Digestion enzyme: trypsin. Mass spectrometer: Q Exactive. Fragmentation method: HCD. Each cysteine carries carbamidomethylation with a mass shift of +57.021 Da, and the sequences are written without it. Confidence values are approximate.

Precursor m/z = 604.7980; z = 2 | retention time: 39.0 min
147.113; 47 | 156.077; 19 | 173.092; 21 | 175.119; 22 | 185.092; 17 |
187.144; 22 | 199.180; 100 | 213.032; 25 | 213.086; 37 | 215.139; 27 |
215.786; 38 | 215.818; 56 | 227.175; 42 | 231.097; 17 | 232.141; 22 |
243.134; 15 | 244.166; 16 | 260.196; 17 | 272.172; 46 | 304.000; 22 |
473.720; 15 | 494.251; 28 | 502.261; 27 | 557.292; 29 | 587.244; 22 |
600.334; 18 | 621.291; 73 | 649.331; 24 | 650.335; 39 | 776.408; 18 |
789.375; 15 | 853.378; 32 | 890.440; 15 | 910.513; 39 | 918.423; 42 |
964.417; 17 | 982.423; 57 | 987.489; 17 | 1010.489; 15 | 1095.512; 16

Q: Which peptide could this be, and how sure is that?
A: ILETMPM[Oxidation]TEK
ID confidence: very strong, 99%

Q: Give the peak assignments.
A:
199.180  a2
621.291  y5
982.423  y8
147.113  y1
227.175  b2
918.423  y8-CH4SO
853.378  y7
557.292  y5-CH4SO
964.417  y8-H2O
1095.512  y9
789.375  y7-CH4SO

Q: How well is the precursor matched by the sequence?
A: Theoretical m/z 604.7987; mass error -1.2 ppm.